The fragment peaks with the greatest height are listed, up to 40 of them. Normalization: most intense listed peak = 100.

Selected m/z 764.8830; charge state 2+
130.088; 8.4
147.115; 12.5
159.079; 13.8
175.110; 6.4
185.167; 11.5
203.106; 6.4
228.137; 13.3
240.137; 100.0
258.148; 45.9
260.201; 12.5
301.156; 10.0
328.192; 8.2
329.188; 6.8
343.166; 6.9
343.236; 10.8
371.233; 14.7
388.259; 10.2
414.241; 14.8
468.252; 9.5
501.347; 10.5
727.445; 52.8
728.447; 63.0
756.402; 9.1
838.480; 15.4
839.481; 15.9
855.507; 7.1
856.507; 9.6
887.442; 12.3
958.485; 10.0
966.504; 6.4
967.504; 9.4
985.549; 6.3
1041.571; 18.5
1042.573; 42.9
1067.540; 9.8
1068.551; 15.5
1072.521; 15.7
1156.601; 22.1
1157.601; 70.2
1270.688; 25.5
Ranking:
1) INTQNAMENVIN(-nh3)GK [low, 40%]
2) something unlisted [low, 60%]
Measured neutral mass: 1527.751 Da
Explained peaks: 1072.521 is y10, 414.241 is y4, 228.137 is b2, 147.115 is y1, 887.442 is y8, 958.485 is y9, 301.156 is y3, 756.402 is y7, 130.088 is y1-NH3, 329.188 is b3

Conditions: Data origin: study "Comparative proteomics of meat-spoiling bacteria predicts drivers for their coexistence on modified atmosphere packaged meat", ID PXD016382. The sample: material: bacterial cells; medium: meat simulation medium; time: exponential growth phase. Digestion was done with trypsin. Data were collected with HCD fragmentation on Q Exactive HF-X.